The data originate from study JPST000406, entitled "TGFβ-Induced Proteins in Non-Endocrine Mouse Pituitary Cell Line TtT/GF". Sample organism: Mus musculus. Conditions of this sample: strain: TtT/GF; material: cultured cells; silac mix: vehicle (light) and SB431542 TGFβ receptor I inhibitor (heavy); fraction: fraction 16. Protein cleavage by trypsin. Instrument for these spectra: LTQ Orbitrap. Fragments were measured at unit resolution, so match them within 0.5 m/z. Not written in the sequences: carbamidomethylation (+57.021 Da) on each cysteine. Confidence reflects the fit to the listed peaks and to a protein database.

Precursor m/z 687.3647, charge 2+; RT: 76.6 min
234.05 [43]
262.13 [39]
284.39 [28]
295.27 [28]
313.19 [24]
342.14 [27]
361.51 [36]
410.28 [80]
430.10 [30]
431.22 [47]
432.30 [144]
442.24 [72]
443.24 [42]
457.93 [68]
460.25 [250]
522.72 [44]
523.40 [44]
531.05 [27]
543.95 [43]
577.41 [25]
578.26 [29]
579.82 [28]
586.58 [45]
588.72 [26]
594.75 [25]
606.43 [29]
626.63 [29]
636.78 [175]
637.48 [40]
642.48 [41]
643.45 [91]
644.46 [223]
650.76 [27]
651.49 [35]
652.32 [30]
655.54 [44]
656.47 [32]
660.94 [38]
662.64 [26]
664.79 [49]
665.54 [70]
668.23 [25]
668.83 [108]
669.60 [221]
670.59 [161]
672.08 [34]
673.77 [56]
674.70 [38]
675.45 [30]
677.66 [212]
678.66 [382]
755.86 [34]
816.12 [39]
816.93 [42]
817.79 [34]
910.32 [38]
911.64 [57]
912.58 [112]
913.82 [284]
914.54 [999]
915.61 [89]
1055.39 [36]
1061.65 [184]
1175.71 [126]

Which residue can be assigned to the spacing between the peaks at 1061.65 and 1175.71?
Gap: 114.06 | Match: asparagine (N) | Residue mass: 114.04

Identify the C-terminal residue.
Lysine (K).

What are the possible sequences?
TPNFPSSVLFMK[Label:13C(6)] (prob. 99%)

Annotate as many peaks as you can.
295.27 [b3-18]; 313.19 [b3]; 431.22 [y3]; 432.30 [a4]; 442.24 [b4-18]; 457.93 [y8^2]; 460.25 [b4]; 636.78 [y11^2]; 643.45 [y5]; 644.46 [b6]; 678.66 [parent-18^2]; 914.54 [y8]; 915.61 [y8 M+1]; 1061.65 [y9]; 1175.71 [y10]

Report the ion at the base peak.
The peak at m/z 914.54 is y8: the last 8 residues (PSSVLFMK), charge 1+.

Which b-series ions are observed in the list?
b3, b4 and b6.

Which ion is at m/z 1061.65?
Assignment for m/z 1061.65: y9, i.e. the last 9 residues (FPSSVLFMK), charge 1+.

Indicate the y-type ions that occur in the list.
y3, y5, y8, y9, y10 and y11.